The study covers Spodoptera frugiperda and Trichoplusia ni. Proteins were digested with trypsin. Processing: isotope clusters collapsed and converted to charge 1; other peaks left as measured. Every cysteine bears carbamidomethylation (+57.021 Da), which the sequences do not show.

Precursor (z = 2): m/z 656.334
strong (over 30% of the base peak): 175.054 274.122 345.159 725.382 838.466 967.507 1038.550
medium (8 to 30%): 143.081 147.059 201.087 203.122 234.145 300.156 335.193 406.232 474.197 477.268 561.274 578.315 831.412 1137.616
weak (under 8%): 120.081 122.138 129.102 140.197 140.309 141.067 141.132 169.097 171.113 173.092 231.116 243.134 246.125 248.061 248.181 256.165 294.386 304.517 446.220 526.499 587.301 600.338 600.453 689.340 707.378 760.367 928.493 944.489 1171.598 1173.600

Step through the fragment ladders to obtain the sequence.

Charge 2+ and m/z 656.334 put the neutral mass of the precursor at 1310.653 Da.

y ladder as read from the C-terminus, with water plus a proton (19.018) as the base:
y2 234.145: +215.127 = a gap consistent with K + S
y3 335.193: +101.048 = T
y4 406.232: +71.039 = A
y5 477.268: +71.036 = A
y6 578.315: +101.047 = T
y7 725.382: +147.067 = F
y8 838.466: +113.084 = L/I
y9 967.507: +129.041 = E
y10 1038.550: +71.043 = A
y11 1137.616: +99.066 = V
How far from the last y ion to MH+? 174.04 = a mass that would fit S + S

b ladder (N-terminus first), start = proton (1.007):
b? 175.054: +174.047 = a mass that would fit S + S
b? 274.122: +99.068 = V
b? 345.159: +71.037 = A
b? 474.197: +129.038 = E

The steps fix [174.047 Da]VAELFTAAT[215.127 Da], where a mass stands for residues that they leave open. Any L could be I.

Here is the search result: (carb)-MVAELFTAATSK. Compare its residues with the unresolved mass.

174.047: (carb)-M, 174.046 by calculation
215.127: SK, 215.127 by calculation
Peptide mass: 1310.654 Da (calculated).

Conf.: fairly high
Peak labels:
mz,ion
234.145,y(2)
335.193,y(3)
406.232,y(4)
477.268,y(5)
578.315,y(6)
725.382,y(7)
838.466,y(8)
967.507,y(9)
1038.550,y(10)
1137.616,y(11)
175.054,b(1)
274.122,b(2)
345.159,b(3)
474.197,b(4)
129.102,y(1)-H2O
707.378,y(7)-H2O
147.059,a(1)
246.125,a(2)
143.081,internal-AA
171.113,internal-VA
173.092,internal-TA
201.087,internal-AE
243.134,internal-EL
300.156,internal-VAE
120.081,imm(F)